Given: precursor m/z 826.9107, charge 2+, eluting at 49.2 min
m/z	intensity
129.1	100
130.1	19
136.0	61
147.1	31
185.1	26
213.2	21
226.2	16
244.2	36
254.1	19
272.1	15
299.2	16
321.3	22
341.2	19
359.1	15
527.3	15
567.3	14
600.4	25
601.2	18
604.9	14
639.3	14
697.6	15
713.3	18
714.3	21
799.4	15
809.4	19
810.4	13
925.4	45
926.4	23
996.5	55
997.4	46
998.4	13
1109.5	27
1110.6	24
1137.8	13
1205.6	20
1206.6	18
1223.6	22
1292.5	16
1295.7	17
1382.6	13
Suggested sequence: GTLSANLASSGELMSSK
Chance of being right: 99%
Calculated mass: 1651.8087 Da | Precursor error: -1.1 ppm | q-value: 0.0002 | Protein match: U5 small nuclear ribonucleoprotein 200 kDa helicase (snrnp200.S, A0A1L8GS40) | Protein's organism: Xenopus laevis | Stretches of unproven order: G1-L3, S9-M14
Explained peaks:
- 147.1: y1
- 321.3: y3
- 925.4: y9
- 996.5: y10
- 1109.5: y11
- 1223.6: y12
- 272.1: b3
- 359.1: b4
- 129.1: y1-H2O
- 1205.6: y12-H2O
- 254.1: b3-H2O
- 341.2: b4-H2O
- 527.3: b6-NH3
- 639.3: b7-H2O
- 244.2: a3
- 926.4: y9 isotope
- 1110.6: y11 isotope
- 1206.6: y12-H2O isotope

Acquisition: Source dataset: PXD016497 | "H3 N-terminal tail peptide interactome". The sample is from Xenopus laevis. The sample: material: egg extract; extract: biotinylated H3.3 N-terminal tail peptide pull-down, streptavidin beads. Digestion of the proteins employed trypsin. How were the spectra acquired? On Orbitrap Fusion, using HCD. Expect fragment mass errors of up to 0.5 m/z.